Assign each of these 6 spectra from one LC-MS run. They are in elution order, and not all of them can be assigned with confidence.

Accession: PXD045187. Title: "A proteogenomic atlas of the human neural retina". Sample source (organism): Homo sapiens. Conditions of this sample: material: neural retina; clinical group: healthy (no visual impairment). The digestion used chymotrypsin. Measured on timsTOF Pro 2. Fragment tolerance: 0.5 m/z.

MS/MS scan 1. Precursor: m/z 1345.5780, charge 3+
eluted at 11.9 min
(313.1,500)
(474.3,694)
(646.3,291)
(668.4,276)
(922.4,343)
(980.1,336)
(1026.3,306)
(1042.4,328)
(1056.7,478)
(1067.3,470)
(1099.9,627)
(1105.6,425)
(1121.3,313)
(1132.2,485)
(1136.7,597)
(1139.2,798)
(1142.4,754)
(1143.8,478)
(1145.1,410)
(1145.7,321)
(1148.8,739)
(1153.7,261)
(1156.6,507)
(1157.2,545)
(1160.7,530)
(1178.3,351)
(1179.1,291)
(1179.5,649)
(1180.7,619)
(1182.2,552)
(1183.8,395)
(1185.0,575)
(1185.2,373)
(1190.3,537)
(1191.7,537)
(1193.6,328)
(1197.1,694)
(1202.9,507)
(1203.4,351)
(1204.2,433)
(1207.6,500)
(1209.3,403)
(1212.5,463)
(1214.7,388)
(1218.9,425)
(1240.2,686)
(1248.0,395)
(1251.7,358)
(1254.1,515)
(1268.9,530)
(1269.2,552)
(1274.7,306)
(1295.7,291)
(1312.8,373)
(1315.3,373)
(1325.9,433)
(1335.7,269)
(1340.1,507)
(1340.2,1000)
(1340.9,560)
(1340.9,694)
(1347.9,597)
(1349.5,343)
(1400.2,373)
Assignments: nothing assigned
Call: no confident match

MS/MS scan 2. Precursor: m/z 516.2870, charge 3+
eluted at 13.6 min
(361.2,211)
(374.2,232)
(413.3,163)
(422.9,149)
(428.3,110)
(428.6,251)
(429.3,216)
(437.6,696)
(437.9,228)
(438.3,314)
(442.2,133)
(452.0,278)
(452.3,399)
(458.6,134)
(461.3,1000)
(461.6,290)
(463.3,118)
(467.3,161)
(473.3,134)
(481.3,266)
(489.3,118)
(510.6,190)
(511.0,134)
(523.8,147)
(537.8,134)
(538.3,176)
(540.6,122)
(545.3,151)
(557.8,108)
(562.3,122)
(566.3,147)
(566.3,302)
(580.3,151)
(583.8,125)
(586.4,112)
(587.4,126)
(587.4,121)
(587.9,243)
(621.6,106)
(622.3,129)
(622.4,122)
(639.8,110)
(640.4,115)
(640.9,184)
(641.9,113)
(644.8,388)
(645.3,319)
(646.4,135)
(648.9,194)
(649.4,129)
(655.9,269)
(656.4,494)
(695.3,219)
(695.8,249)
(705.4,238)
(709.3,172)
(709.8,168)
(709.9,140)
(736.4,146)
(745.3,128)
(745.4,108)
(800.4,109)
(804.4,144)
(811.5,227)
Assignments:
y3: 374.2
b11^3+: 437.6
b12^3+: 461.3
y8^2+: 463.3
y4: 473.3
b8^2+: 481.3
b9^2+: 537.8
y5: 586.4
b10^2+: 587.4
b5: 622.3
y11^2+: 648.9
b11^2+: 655.9
y12^2+: 705.4
b6: 736.4
y7: 811.5
Call: HIQKDNPKIVHAF, probability 98%

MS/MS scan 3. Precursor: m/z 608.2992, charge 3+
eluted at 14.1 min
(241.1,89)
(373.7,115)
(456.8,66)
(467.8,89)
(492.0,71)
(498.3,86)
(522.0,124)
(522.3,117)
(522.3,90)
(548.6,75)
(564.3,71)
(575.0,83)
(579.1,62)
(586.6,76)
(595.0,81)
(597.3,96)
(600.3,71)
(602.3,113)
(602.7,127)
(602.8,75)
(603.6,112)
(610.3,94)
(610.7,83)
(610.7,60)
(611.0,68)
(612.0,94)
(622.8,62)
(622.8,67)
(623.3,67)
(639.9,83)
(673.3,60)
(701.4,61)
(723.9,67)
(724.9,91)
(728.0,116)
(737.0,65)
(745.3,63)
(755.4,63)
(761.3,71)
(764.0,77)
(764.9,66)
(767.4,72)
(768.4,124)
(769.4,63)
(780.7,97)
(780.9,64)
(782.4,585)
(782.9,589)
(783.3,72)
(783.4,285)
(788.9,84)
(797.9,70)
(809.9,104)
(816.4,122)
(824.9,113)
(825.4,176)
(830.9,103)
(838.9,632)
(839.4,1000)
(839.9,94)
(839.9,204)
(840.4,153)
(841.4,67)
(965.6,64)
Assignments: nothing assigned
Call: unidentified

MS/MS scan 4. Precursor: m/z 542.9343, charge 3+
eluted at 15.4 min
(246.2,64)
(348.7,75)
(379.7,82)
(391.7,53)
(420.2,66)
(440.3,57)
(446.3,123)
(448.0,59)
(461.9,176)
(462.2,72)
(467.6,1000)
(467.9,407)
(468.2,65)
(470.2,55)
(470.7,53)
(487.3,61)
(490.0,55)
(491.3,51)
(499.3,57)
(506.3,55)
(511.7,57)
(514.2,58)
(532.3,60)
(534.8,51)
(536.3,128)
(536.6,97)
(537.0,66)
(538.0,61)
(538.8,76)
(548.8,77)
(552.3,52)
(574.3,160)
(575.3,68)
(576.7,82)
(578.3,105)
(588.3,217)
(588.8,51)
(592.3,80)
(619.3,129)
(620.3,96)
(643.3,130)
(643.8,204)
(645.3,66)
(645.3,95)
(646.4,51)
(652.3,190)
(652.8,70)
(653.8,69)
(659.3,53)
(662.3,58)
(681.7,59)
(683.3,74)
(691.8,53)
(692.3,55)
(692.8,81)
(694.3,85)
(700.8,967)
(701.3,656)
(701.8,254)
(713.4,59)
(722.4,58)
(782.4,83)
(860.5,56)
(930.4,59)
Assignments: nothing assigned
Call: unassigned

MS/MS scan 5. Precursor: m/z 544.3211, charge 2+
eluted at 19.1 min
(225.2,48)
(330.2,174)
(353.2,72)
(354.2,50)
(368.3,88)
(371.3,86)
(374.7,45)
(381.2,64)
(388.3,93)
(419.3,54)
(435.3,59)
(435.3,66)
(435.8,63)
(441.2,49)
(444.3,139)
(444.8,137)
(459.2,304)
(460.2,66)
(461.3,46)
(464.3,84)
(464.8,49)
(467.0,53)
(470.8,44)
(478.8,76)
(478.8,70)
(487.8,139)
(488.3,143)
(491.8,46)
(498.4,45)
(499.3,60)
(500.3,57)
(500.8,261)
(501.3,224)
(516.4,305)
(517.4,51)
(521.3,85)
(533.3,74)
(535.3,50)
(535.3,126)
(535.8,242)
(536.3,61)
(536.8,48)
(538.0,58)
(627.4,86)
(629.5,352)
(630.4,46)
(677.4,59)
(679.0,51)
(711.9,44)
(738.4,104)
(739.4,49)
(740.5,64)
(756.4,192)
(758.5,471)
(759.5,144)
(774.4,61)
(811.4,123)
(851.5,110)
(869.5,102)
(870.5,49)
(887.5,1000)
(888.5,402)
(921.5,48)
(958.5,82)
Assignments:
b3: 330.2
y3-NH3: 371.3
y3: 388.3
b4-H2O: 441.2
y7^2+: 444.3
b4: 459.2
b4 isotope: 460.2
y4-H2O: 498.4
y4-NH3: 499.3
y8^2+: 500.8
y4: 516.4
y4 isotope: 517.4
precursor-H2O^2+: 535.3
y5: 629.5
y5 isotope: 630.4
y6-H2O: 740.5
y6: 758.5
y6 isotope: 759.5
b7-NH3: 811.4
y7-H2O: 869.5
y7: 887.5
y7 isotope: 888.5
Call: SLEEIQKKL, probability 99%

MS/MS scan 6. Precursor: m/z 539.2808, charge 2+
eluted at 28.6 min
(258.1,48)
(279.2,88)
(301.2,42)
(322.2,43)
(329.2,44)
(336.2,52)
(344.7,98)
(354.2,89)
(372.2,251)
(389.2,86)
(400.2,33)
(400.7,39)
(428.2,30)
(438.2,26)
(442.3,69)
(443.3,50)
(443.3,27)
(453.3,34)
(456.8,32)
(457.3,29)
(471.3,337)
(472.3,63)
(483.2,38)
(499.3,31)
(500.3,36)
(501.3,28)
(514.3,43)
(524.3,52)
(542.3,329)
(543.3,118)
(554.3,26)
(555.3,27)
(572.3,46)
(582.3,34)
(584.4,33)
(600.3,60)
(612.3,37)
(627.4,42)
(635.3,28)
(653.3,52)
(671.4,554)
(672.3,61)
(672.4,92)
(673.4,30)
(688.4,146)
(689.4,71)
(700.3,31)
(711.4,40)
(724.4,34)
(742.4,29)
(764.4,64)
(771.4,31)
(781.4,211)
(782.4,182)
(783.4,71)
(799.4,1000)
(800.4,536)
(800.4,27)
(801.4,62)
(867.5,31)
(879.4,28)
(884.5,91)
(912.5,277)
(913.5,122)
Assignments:
y2: 279.2
b3: 301.2
b4-H2O: 354.2
b4: 372.2
y3-H2O: 389.2
b5: 471.3
b5 isotope: 472.3
a6: 514.3
b6-H2O: 524.3
b6: 542.3
b6 isotope: 543.3
b7-H2O: 653.3
b7: 671.4
b7 isotope: 672.3
y6-H2O: 688.4
a8: 771.4
b8-H2O: 781.4
b8: 799.4
b8 isotope: 800.4
a9: 884.5
b9: 912.5
b9 isotope: 913.5
Call: DGKAVAEQLF, probability 99%